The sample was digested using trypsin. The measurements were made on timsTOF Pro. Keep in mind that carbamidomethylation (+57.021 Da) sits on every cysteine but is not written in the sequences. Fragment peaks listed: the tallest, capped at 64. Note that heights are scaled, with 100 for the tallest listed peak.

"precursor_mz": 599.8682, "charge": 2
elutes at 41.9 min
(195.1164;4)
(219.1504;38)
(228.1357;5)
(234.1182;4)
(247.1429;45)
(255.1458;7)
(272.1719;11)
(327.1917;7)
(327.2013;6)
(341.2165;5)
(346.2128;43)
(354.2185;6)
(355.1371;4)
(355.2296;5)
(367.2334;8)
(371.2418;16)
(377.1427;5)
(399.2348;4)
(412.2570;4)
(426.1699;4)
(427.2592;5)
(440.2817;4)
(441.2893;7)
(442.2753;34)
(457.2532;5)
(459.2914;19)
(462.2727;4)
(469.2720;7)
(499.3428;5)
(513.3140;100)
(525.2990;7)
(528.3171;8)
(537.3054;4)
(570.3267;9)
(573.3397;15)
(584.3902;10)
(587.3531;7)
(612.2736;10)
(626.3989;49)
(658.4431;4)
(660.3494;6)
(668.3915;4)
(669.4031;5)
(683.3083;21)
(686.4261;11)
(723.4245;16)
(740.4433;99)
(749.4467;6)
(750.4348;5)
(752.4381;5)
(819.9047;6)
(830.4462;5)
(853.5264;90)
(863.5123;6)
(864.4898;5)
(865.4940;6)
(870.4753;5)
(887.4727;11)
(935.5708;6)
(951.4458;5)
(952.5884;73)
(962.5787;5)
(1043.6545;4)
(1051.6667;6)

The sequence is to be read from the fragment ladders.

With a charge of 2+, the precursor at m/z 599.8682 amounts to 1197.722 Da as a neutral molecule.

Here is the y series, read from the C-terminus and starting from water plus a proton (19.018):
y2 272.1719: +253.1541 = a gap consistent with P + R
y3 371.2418: +99.0699 = V
y4 442.2753: +71.0335 = A
y5 513.3140: +71.0387 = A
y6 626.3989: +113.0849 = L/I
y7 740.4433: +114.0444 = N
y8 853.5264: +113.0831 = L/I
y9 952.5884: +99.0620 = V
y10 1051.6667: +99.0783 = V
What is left from the last y ion to MH+: 147.06 = F

The b ions, taken from the N-terminus, build up from a proton (1.007):
b2 247.1429: +246.1356 = a gap consistent with F + V
b3 346.2128: +99.0699 = V
b4 459.2914: +113.0786 = L/I
b5 573.3397: +114.0483 = N
b6 686.4261: +113.0864 = L/I

Result: FVVLNLAAV{253.1541}, incomplete where a mass is shown. Mass does not tell L from I, so L stands for either.

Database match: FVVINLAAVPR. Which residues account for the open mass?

253.1541: PR, 253.154 by calculation
The peptide's calculated mass is 1197.723 Da.

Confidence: almost certain, 99%
Fragment assignments:
m/z 219.1504: a2
m/z 228.1357: int. IN
m/z 247.1429: b2
m/z 255.1458: y2-NH3
m/z 272.1719: y2
m/z 327.2013: int. VIN
m/z 341.2165: int. INL
m/z 346.2128: b3
m/z 354.2185: y3-NH3
m/z 371.2418: y3
m/z 412.2570: int. INLA
m/z 427.2592: y8++
m/z 441.2893: b4-H2O
m/z 442.2753: y4
m/z 459.2914: b4
m/z 513.3140: y5
m/z 573.3397: b5
m/z 626.3989: y6
m/z 669.4031: b6-NH3
m/z 686.4261: b6
m/z 723.4245: y7-NH3
m/z 740.4433: y7
m/z 853.5264: y8
m/z 935.5708: y9-NH3
m/z 952.5884: y9
m/z 1051.6667: y10